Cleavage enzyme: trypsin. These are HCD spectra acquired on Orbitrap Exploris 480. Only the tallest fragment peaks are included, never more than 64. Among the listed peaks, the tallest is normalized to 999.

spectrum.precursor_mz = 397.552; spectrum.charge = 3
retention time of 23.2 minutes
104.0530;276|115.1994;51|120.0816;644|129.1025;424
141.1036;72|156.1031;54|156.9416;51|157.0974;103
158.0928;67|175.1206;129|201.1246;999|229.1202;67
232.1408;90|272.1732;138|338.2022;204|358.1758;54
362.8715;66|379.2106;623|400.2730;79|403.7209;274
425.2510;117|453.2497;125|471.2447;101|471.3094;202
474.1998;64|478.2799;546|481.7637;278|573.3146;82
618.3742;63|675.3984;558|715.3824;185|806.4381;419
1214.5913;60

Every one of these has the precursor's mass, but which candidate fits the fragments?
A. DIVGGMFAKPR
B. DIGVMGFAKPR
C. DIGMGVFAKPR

B, that is, DIGVMGFAKPR.

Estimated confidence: 0.99
Peak assignments: 104.0530 -> immonium M, 120.0816 -> immonium F, 129.1025 -> internal GV-CO, 157.0974 -> internal GV, 158.0928 -> y1-NH3, 175.1206 -> y1, 201.1246 -> a2, 229.1202 -> b2, 272.1732 -> y2, 338.2022 -> y6 2+, 400.2730 -> y3, 403.7209 -> y7 2+, 453.2497 -> y8 2+, 471.3094 -> y4, 481.7637 -> y9 2+, 618.3742 -> y5, 675.3984 -> y6, 806.4381 -> y7